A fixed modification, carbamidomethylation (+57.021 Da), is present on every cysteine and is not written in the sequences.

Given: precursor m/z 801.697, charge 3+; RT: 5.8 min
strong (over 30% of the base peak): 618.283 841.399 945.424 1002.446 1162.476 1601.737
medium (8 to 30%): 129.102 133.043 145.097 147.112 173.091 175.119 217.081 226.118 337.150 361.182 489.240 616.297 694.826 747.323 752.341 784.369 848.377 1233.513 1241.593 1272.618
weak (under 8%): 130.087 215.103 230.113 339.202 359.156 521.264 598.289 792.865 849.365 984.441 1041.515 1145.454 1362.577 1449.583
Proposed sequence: TAGEKEPQLSEACGPTEEGAGER
Match probability: 99%
PTMs: only the fixed ones; Elemental formula: C96H155N29O41S; Theoretical neutral mass: 2402.0656 Da; Matched intensity: 79%; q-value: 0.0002
Peak identities:
- imm C(cam), 133.04
- a2, 145.10
- b2, 173.09
- y1, 175.12
- internal SE, 217.08
- internal PQ, 226.12
- b3, 230.11
- internal PQL, 339.20
- b4, 359.16
- y3, 361.18
- y5, 489.24
- b10++, 521.26
- b6-H2O, 598.29
- b6, 616.30
- y6, 618.28
- y7, 747.32
- b8, 841.40
- y8, 848.38
- y9, 945.42
- y10-H2O, 984.44
- y10, 1002.45
- b10, 1041.52
- y11-NH3, 1145.45
- y11, 1162.48
- y12, 1233.51
- b12, 1241.59
- y14, 1449.58

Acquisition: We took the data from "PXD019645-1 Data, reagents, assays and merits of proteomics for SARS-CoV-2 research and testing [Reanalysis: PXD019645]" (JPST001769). Digestion of the proteins employed trypsin. Acquisition was done on Orbitrap Fusion Lumos.